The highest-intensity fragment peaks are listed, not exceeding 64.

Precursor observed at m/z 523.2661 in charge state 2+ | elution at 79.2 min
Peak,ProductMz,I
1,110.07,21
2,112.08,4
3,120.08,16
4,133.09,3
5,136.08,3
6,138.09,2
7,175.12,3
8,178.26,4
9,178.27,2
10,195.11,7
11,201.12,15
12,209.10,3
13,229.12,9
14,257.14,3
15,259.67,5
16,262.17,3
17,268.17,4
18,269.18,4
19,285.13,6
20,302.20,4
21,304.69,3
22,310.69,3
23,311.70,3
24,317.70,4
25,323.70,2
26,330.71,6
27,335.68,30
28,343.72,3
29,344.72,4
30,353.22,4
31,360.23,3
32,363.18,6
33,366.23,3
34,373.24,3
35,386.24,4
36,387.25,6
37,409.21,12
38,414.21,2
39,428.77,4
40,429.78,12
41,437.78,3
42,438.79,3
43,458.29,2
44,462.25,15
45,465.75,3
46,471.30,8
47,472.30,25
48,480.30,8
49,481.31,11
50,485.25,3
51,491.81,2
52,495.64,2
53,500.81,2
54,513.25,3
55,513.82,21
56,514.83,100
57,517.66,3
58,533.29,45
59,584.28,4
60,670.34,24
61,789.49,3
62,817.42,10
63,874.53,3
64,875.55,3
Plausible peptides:
1. DLFHAVMGR | 99%
PTMs: none; Molecular formula: C46H72N14O12S; Theoretical neutral mass: 1044.5175 Da; Precursor error: +0.2 ppm; Source protein: Vacuolar protein sorting-associated protein 52 homolog (VPS52, Q8N1B4); Protein positions: 413-421; Taxon: Homo sapiens; Order not fixed by the main ion series: M7-G8
Peak annotations:
mz,ion
110.07,immonium H
120.08,immonium F
175.12,y1
201.12,a2
229.12,b2
335.68,y6++
363.18,y3
409.21,y7++
462.25,y4
465.75,y8++
485.25,a4
513.25,b4
533.29,y5
584.28,b5
670.34,y6
817.42,y7

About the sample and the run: This one is from Homo sapiens. The analysis was done without digesting the sample with a protease. Peptide fragmentation: HCD.